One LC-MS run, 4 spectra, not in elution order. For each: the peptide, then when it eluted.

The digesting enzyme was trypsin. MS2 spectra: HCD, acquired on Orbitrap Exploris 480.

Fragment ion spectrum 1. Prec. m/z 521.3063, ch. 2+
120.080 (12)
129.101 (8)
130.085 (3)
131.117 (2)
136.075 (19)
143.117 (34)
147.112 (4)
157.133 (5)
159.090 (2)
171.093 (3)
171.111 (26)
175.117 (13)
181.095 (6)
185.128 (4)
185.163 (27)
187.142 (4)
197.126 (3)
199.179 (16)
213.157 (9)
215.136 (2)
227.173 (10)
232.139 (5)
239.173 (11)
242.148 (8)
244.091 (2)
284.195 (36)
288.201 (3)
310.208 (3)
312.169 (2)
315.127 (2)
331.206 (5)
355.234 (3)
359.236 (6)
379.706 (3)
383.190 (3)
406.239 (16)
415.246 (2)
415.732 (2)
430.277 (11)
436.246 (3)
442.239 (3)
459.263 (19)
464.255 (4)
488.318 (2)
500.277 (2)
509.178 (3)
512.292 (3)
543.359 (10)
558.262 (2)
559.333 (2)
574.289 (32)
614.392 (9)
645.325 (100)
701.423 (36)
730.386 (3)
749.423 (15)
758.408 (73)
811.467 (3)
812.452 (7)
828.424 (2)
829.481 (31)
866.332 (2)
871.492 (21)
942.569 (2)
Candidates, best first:
1. GLLLADQVGR [0.99]
What each peak is: y(1) 175.12 | y(2) 232.14 | y(3) 331.21 | y(4) 459.26 | y(5) 574.29 | y(6) 645.33 | y(7) 758.41 | y(7)(2+) 379.71 | y(8) 871.49 | y(8)(2+) 436.25 | b(2) 171.11 | b(3) 284.20 | y(4)-NH3 442.24 | a(2) 143.12 | parent-H2O(2+) 512.29 | int LA-CO 157.13 | int LA 185.13 | int LL-CO 199.18 | int LL 227.17 | int DQ 244.09 | int ADQ 315.13
Probably mixed in: VLQSALAAIR (2+, m/z 521.33): b(2) 213.16 | y(2) 288.20 | y(3) 359.24 | y(5) 543.36 | y(6) 614.39 | y(7) 701.42 | y(8) 829.48 | y(9) 942.57
RT (min): 33.7

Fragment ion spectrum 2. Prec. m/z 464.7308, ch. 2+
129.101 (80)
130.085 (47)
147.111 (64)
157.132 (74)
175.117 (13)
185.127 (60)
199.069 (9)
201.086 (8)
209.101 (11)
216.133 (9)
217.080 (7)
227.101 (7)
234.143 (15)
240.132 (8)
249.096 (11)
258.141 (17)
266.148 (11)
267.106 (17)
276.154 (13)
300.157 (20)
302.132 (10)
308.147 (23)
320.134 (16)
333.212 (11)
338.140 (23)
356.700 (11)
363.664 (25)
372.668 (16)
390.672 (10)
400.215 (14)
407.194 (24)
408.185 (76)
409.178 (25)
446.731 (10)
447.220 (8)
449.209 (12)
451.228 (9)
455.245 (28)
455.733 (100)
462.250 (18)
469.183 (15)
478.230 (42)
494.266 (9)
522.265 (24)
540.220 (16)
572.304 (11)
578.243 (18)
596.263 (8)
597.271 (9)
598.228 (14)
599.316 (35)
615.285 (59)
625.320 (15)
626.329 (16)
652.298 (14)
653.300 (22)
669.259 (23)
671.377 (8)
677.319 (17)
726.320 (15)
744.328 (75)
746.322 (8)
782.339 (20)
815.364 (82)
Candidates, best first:
1. LAEHAMEK [0.99]
What each peak is: y(1) 147.11 | y(2) 276.15 | y(3) 407.19 | y(4) 478.23 | y(5) 615.29 | y(5)(2+) 308.15 | y(6) 744.33 | y(6)(2+) 372.67 | y(7) 815.36 | y(7)(2+) 408.19 | b(2) 185.13 | b(4) 451.23 | b(5) 522.27 | b(6) 653.30 | b(7) 782.34 | y(1)-H2O 129.10 | y(1)-NH3 130.09 | y(2)-H2O 258.14 | y(5)-H2O 597.27 | y(6)-H2O 726.32 | y(6)-H2O(2+) 363.66 | a(2) 157.13 | a(5) 494.27 | int AE 201.09 | int HA 209.10 | int EH-H2O 249.10 | int EH 267.11 | int AEH-H2O 320.13 | int AEH 338.14 | int AEHA 409.18 | int EHAM 469.18
RT (min): 11.5

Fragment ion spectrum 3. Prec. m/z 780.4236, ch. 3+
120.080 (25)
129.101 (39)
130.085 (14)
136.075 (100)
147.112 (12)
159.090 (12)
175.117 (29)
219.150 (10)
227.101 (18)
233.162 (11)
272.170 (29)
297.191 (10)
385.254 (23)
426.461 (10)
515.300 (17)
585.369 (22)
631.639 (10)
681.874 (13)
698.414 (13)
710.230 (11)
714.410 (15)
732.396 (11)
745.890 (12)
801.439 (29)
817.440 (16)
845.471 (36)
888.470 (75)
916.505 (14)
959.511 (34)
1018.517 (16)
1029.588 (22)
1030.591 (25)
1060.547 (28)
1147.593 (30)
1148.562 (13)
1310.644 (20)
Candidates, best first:
1. IFKDELVLAYSTASSETVLPR [0.98]
What each peak is: y(1) 175.12 | y(2) 272.17 | y(3) 385.25 | y(5) 585.37 | y(6) 714.41 | y(7) 801.44 | y(8) 888.47 | y(9) 959.51 | y(10) 1060.55 | y(11) 1147.59 | y(12) 1310.64 | b(7) 845.47 | b(9) 1029.59 | b(9)(2+) 515.30 | b(12)-H2O(2+) 681.87 | a(2) 233.16 | imm F 120.08 | imm Y 136.08 | b(9) 13C 1030.59
RT (min): 48.0

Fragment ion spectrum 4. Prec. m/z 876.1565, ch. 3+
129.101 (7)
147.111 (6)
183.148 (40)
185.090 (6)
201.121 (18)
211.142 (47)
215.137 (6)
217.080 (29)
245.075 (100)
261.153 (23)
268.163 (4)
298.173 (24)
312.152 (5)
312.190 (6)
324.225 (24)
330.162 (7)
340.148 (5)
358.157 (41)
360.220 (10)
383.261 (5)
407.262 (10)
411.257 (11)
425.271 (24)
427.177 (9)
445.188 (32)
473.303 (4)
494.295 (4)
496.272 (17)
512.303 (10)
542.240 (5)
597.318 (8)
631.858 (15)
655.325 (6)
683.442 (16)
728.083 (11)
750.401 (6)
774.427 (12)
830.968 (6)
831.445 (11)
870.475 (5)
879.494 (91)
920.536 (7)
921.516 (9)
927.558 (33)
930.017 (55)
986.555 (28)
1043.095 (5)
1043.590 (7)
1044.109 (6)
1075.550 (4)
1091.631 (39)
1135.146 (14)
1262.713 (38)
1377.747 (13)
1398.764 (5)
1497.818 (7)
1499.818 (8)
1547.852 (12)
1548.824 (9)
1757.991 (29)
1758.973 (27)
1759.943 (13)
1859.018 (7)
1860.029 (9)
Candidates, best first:
1. DEISPIITPIGLDPTHPFPLLVNK [0.99]
What each peak is: y(1) 147.11 | y(2) 261.15 | y(3) 360.22 | y(4) 473.30 | y(6) 683.44 | y(8) 927.56 | y(11) 1262.71 | y(11)(2+) 631.86 | y(12) 1377.75 | y(14) 1547.85 | y(14)(2+) 774.43 | y(15)(2+) 830.97 | y(16) 1757.99 | y(16)(2+) 879.49 | y(17) 1859.02 | y(17)(2+) 930.02 | y(18)(2+) 986.56 | y(19)(2+) 1043.10 | y(20)(2+) 1091.63 | y(21)(2+) 1135.15 | b(2) 245.08 | b(3) 358.16 | b(4) 445.19 | b(5) 542.24 | b(6) 655.33 | y(1)-H2O 129.10 | b(3)-H2O 340.15 | b(4)-H2O 427.18 | b(7)-H2O 750.40 | a(2) 217.08 | a(3) 330.16 | parent-NH3(3+) 870.48 | int PI-CO 183.15 | int SP 185.09 | int IS 201.12 | int PI 211.14 | int IT 215.14 | int PIG 268.16 | int ISP 298.17 | int ITP 312.19 | int PII 324.23 | int ISPI 411.26 | int PIIT 425.27 | int PIGLD 496.27 | y(19)(2+) 13C 1043.59 | y(17) 13C 1860.03
RT (min): 57.3